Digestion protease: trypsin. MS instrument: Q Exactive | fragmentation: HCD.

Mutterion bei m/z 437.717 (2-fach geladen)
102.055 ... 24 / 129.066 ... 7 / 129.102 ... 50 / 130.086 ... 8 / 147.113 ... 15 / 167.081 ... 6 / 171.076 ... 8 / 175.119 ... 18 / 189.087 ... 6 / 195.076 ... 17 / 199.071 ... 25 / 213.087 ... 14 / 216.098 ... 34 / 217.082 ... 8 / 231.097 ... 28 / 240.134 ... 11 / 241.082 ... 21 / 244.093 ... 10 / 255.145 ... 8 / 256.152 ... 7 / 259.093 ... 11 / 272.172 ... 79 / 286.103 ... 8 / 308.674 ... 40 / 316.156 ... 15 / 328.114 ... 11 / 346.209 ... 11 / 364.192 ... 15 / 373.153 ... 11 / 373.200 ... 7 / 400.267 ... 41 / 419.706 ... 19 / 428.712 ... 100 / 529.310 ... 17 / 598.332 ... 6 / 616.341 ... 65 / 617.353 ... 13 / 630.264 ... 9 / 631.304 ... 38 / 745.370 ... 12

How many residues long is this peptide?
7 residues.

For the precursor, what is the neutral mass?
(m/z − 1.00728) × 2 = 873.419 Da.

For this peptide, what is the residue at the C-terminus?
R = arginine.

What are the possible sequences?
* EESEKPR	very high, 99%

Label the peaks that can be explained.
a1 = 102.055 | y1 = 175.119 | ES-CO internal = 189.087 | ES-H2O internal = 199.071 | ES internal = 217.082 | a2 = 231.097 | b2-H2O = 241.082 | y2-NH3 = 255.145 | y4-H2O++ = 256.152 | b2 = 259.093 | y2 = 272.172 | y5++ = 308.674 | b3-H2O = 328.114 | y6-H2O++ = 364.192 | y6++ = 373.200 | y3 = 400.267 | p-H2O++ = 428.712 | y4 = 529.310 | y5-H2O = 598.332 | y5 = 616.341

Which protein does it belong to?
Chromobox protein homolog 1 (CBX1, P83916, Homo sapiens), residues 105 to 111 (other genes whose proteins hold it: 1).

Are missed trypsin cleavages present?
Zero missed sites.